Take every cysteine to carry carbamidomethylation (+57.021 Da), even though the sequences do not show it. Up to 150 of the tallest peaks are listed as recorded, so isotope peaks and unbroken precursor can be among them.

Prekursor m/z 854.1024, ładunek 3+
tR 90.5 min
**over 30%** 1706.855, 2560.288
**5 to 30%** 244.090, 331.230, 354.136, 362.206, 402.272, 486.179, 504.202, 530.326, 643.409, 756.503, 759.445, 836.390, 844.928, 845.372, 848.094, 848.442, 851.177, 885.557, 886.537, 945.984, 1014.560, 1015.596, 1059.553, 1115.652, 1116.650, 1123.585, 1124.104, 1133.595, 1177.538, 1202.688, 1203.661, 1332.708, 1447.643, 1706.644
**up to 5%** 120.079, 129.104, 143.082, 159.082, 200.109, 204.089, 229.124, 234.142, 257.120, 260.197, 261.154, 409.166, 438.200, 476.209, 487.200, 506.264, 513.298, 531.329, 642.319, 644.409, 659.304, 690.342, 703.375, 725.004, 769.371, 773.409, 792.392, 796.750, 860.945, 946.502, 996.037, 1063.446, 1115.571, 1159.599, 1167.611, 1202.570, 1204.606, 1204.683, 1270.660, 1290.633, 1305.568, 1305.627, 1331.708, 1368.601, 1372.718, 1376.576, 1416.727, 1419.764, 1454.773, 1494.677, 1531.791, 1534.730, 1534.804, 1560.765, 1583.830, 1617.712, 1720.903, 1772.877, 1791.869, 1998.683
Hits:
  GDAAGAQVVAHELAHSWTGNLITNK | very strong, 99%
Modified residues: none
Precursor error: +0.9 ppm
Matched intensity: 32%
Residues whose order the peaks leave open: G1-D2, G5-A6, Q7-V8, L13-A14, S16-T18, G19-I22, N24-K25
Peaks accounted for: 129.104: y1-H2O | 244.090: b3 | 261.154: y2 | 354.136: b5-H2O | 362.206: y3 | 759.445: y7 | 769.371: b9 | 796.750: y23³⁺ | 848.094: parent-H2O³⁺ | 848.442: parent-NH3³⁺ | 860.945: y15²⁺ | 945.984: y17²⁺ | 1059.553: y19²⁺ | 1115.571: y10-H2O | 1123.585: y21²⁺ | 1133.595: y10 | 1202.570: b13-NH3 | 1270.660: y11 | 1290.633: b14 | 1454.773: y13 | 1583.830: y14 | 1720.903: y15 | 2560.288: parent

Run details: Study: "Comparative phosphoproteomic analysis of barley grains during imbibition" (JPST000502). Experimental condition: organism: Hordeum vulgare; strain: Golden Promise; material: embryo; extract: phosphopeptide enrichment (HAMMOC, titania). Proteins were cut into peptides with trypsin. Instrument = TripleTOF 5600.